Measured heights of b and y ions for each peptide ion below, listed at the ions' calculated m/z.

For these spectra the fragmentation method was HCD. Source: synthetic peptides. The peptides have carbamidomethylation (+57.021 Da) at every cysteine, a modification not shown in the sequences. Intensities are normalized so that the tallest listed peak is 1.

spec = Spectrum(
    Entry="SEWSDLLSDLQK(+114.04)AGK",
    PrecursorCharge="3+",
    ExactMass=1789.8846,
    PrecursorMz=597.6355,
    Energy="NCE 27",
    mz_values=[147.113,204.134,217.082,275.171,323.188,379.730,403.161,437.243,480.759,490.193,517.309,537.301,593.843,605.220,645.368,651.357,694.873,718.304,758.452,787.912,831.388,852.434,873.479,960.511,1033.447,1073.595,1186.679,1301.706,1388.738],
    intensity_values=[0.040,0.110,0.520,0.130,0.010,0.040,0.050,0.020,0.100,0.020,0.190,0.080,0.060,0.040,0.180,0.120,0.340,0.100,0.110,1.000,0.040,0.010,0.170,0.510,0.020,0.150,0.030,0.040,0.020],
    annotation=["y(1)","y(2)","b(2)","y(3)","y(5)++","y(6)++","b(3)","y(7)++","y(8)++","b(4)","y(4)","y(9)++","y(10)++","b(5)","y(5)","y(11)++","y(12)++","b(6)","y(6)","y(13)++","b(7)","y(14)++","y(7)","y(8)","b(9)","y(9)","y(10)","y(11)","y(12)"]
)

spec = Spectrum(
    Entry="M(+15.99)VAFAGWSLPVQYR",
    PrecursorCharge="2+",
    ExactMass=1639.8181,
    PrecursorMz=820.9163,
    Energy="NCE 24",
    mz_values=[175.119,247.111,318.148,338.182,465.217,466.241,536.254,565.309,593.275,662.362,697.864,775.446,779.354,862.478,866.387,979.471,1048.557,1105.579,1175.592,1176.616,1323.684,1394.722],
    intensity_values=[0.060,0.470,0.810,0.100,0.280,0.100,0.280,0.010,0.110,1.000,0.040,0.260,0.190,0.670,0.070,0.080,0.260,0.840,0.010,0.520,0.400,0.270],
    annotation=["y(1)","b(2)","b(3)","y(2)","b(4)","y(3)","b(5)","y(4)","b(6)","y(5)","y(12)++","y(6)","b(7)","y(7)","b(8)","b(9)","y(8)","y(9)","b(11)","y(10)","y(11)","y(12)"]
)

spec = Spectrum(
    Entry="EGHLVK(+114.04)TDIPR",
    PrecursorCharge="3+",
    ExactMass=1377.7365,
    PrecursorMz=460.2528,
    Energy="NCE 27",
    mz_values=[136.589,175.119,272.172,301.169,324.130,385.256,389.714,422.238,437.214,440.238,471.772,497.751,500.283,528.314,536.283,596.844,601.330,625.354,778.421,843.468,994.495],
    intensity_values=[0.010,0.090,0.670,0.060,0.190,0.610,0.100,0.460,0.220,0.030,0.060,0.040,0.800,0.030,0.410,0.040,1.000,0.040,0.040,0.060,0.020],
    annotation=["y(2)++","y(1)","y(2)","y(5)++","b(3)","y(3)","b(6)++","y(6)++","b(4)","b(7)++","y(7)++","b(8)++","y(4)","y(8)++","b(5)","y(9)++","y(5)","y(10)++","b(6)","y(6)","b(8)"]
)

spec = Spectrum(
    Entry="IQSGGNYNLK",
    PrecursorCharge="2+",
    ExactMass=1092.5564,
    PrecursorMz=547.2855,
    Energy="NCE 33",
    mz_values=[147.113,242.150,260.197,329.182,374.240,490.743,537.303,651.346,708.367,765.389,852.421,980.480],
    intensity_values=[0.140,0.270,0.090,0.030,0.180,0.010,0.140,0.070,0.080,0.230,1.000,0.050],
    annotation=["y(1)","b(2)","y(2)","b(3)","y(3)","y(9)++","y(4)","y(5)","y(6)","y(7)","y(8)","y(9)"]
)